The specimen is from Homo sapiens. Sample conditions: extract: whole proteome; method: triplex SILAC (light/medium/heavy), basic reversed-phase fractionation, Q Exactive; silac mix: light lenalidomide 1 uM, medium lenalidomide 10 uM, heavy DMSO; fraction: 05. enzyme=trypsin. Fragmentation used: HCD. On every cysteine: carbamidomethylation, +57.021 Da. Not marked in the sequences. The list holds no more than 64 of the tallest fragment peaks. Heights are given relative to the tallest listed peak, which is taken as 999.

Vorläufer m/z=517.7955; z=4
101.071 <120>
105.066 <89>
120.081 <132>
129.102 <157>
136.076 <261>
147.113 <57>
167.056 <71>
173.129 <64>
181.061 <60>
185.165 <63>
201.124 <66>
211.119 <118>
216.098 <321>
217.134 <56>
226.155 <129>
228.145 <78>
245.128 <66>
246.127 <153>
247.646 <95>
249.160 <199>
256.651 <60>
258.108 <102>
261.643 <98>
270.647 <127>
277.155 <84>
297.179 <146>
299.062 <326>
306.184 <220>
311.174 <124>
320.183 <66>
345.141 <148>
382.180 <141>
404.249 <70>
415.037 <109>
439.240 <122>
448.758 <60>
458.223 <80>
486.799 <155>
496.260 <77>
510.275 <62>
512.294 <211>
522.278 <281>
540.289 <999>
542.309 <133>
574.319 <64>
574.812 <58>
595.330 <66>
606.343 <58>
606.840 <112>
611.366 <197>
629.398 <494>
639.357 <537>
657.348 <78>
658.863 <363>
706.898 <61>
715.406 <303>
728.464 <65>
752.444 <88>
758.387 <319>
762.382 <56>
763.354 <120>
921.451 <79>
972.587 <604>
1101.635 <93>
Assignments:
- 147.113: y1 +K
- 404.249: y3 +KE
- 629.398: y5 +PK
- 728.464: y6 +V
- 972.587: y8 +PF
- 486.799: y8++
- 1101.635: y9 +E
- 658.863: y11++ +SQ
- 715.406: y12++ +I
- 228.145: b2 +AR
- 439.240: b4 +PN
- 540.289: b5 +T
- 270.647: b5++
- 639.357: b6 +V
- 320.183: b6++
- 752.444: b7 +I
- 129.102: y1-H2O
- 542.309: y9-H2O++
- 606.343: y10-H2O++
- 606.840: y10-NH3++
- 706.898: y12-NH3++
- 211.119: b2-NH3
- 522.278: b5-H2O
- 261.643: b5-H2O++
- 311.174: b6-H2O++
- 512.294: a5
- 611.366: a6
- 173.129: int(TV-CO)
- 201.124: int(TV)
- 216.098: int(NT)
- 217.134: int(PF-CO)
- 226.155: int(PK)
- 245.128: int(PF)
- 258.108: int(QE)
- 345.141: int(SQE)
- 458.223: int(ISQE)
- 101.071: immonium Q
- 120.081: immonium F
Top hit: ARPNTVISQEPFVPKKEK
Confidence in the match: 99%
Competing matches: nothing close
Calculated mass: 2067.1477 Da | Share of listed intensity explained: 69% | Bond coverage: 11 of 17 | Taxon: Homo sapiens | Neutral mass: 2067.153 Da | Residues whose order the peaks leave open: A1-R2, P3-N4, S8-Q9, P11-F12, P14-K15, K16-E17